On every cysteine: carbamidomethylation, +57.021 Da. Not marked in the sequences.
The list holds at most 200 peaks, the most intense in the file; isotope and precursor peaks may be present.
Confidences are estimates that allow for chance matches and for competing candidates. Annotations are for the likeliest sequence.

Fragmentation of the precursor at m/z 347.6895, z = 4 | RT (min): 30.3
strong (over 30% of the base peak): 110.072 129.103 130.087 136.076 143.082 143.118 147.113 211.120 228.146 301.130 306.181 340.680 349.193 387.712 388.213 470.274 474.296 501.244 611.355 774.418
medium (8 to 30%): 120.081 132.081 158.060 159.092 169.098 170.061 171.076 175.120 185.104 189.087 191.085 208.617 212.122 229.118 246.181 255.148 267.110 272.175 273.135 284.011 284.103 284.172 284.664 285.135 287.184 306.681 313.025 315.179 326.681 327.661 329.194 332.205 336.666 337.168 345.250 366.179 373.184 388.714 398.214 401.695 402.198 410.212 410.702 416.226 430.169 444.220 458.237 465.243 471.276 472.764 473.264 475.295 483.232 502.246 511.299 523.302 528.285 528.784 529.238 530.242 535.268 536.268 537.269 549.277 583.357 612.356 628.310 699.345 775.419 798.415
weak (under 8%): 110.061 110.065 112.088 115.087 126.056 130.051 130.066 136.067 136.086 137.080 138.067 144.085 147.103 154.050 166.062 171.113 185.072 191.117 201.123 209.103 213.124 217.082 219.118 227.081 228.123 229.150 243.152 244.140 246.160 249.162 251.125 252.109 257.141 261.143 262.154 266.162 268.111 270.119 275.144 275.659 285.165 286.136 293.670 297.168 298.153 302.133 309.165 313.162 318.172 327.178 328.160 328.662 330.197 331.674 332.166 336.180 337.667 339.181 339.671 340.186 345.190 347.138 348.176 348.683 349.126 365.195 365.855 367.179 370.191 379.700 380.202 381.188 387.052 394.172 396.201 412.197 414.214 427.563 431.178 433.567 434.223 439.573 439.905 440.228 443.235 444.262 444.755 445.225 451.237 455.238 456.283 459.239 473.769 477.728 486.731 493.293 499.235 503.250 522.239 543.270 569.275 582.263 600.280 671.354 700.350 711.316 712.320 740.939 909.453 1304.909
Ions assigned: 147.113 y1, 246.181 y2, 345.250 y3, 474.296 y4, 611.355 y5, 306.181 y5^2, 774.418 y6, 387.712 y6^2, 472.764 y8^2, 439.573 y11^3, 228.146 b2, 315.179 b3, 444.220 b4, 501.244 b5, 251.125 b5^2, 129.103 y1-H2O, 130.087 y1-NH3, 456.283 y4-H2O, 528.285 y9-H2O^2, 211.120 b2-NH3, 297.168 b3-H2O, 298.153 b3-NH3, 483.232 b5-H2O, 287.184 a3, 416.226 a4, 143.118 int(GL-CO), 171.113 int(GL), 189.087 int(SE-CO), 201.123 int(EV-CO), 217.082 int(SE), 229.118 int(EV), 244.140 int(RS), 267.110 int(HE), 273.135 int(YH-CO), 301.130 int(YH), 366.179 int(HEV), 373.184 int(RSE), 414.214 int(LYH), 110.072 Imm-H, 112.088 Imm-R-NH3, 136.076 Imm-Y, 137.080 Imm-Y iso1, 212.122 b2-NH3 iso1, 213.124 b2-NH3 iso2, 229.150 b2 iso1, 302.133 int(YH) iso1, 306.681 y5^2 iso1, 367.179 int(HEV) iso1, 388.213 y6^2 iso1, 388.714 y6^2 iso2, 439.905 y11^3 iso1, 445.225 b4 iso1, 473.264 y8^2 iso1, 473.769 y8^2 iso2, 502.246 b5 iso1, 503.250 b5 iso2, 528.784 y9-H2O^2 iso1, 612.356 y5 iso1, 775.419 y6 iso1
Top hit: ARSEGLYHEVVK (almost certain, 99%)
Modifications: none; Chemical formula: C61H98N18O19; Calculated mass: 1386.7256 Da; Precursor error: +2.4 ppm; Explained intensity: 52%; Taxon: Homo sapiens; Observed mass: 1386.729 Da; Residues the ladder does not order: none

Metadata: Sample species: Homo sapiens. Enzyme: trypsin. Which fragmentation method? HCD.